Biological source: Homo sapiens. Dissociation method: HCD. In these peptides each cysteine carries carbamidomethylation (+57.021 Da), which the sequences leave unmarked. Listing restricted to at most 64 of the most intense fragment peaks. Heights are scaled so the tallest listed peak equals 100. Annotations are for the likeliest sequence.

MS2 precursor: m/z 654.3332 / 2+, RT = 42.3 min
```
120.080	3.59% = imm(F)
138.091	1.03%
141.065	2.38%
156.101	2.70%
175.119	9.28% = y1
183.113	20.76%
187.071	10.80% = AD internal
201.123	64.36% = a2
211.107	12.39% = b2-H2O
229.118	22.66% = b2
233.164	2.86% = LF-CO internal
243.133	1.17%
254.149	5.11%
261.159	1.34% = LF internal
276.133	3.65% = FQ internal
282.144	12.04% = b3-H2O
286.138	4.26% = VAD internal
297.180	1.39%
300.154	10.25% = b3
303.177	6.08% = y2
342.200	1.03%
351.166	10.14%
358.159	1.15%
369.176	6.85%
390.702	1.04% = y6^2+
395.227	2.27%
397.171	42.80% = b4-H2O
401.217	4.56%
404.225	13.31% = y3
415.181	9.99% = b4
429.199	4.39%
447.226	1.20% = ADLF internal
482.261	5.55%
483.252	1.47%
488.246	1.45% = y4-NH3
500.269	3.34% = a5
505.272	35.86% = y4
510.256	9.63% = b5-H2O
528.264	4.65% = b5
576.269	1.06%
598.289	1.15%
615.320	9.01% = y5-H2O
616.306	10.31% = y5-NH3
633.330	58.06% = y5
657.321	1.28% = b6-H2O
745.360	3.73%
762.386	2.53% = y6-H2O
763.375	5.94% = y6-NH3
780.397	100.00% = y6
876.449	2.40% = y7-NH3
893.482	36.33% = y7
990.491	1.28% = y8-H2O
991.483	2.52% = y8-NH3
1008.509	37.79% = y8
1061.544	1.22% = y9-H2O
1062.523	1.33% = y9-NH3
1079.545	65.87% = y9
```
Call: EVADLFQTTQR (prob. 99%)
Precursor mass error: +0.1 ppm; Organism: Homo sapiens; Observed mass: 1306.652 Da